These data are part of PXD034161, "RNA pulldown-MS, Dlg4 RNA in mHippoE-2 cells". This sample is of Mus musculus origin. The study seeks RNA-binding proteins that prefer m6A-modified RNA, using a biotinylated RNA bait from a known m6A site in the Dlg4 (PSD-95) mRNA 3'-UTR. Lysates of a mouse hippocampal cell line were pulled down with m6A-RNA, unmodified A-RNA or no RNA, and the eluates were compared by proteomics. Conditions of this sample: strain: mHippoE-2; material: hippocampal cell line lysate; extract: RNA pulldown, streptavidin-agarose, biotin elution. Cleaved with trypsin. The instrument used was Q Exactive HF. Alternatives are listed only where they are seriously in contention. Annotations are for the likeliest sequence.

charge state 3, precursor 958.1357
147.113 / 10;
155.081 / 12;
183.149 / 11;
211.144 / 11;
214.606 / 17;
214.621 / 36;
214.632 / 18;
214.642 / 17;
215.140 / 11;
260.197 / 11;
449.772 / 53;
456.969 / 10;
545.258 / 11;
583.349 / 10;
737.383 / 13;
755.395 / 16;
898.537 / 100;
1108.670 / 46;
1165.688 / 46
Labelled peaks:
y1: 147.113
int GP: 155.081
int PI-CO: 183.149
int PI: 211.144
b2: 215.140
y2: 260.197
y9++: 449.772
b5: 545.258
y12++: 583.349
b7-H2O: 737.383
b7: 755.395
y9: 898.537
y11: 1108.670
y12: 1165.688
Best match: TLENSPISSC[Carbamidomethyl]DTSDAEGPLPVNSAAVLK (0.90)
PTMs: carbamidomethylation on C10
Calculated monoisotopic mass: 2871.3808 Da
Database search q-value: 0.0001
Species: Mus musculus
Neutral mass: 2871.385 Da
Order taken from the database: T1-L2, E3-S5, P6-I7, S8-E16, P18-L19, P20-V26